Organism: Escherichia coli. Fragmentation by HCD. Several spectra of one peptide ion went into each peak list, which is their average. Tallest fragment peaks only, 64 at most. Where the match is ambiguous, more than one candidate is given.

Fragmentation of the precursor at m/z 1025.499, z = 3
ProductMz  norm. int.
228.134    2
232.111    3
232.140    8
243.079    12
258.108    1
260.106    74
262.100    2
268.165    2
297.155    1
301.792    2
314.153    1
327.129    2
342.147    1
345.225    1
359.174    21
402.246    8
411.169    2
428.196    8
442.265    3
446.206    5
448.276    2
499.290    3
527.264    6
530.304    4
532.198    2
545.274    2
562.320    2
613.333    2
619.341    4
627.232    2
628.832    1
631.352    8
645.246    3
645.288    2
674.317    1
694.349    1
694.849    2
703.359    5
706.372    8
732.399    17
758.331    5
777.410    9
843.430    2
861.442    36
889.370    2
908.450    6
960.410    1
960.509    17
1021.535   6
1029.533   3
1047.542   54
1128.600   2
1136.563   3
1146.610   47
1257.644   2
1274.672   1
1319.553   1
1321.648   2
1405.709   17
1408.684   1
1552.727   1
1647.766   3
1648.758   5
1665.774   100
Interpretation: AVLMMFFPQLAMAAGSSGQDLMASGNTTVK
Conf.: fairly high, 90%
Chemical formula: C133H216N34O41S4; Calculated monoisotopic mass: 3073.4745 Da; Cleavages seen: 11 of 29; Order taken from the database: A1-A14, G15-S16, G18-Q19, T27-K30
Peak annotations: y(4) = 448.276; y(5) = 562.320; y(6) = 619.341; y(7) = 706.372; y(8) = 777.410; y(9) = 908.450; y(10) = 1021.535; y(11) = 1136.563; y(13) = 1321.648; y(14) = 1408.684; y(16) = 1552.727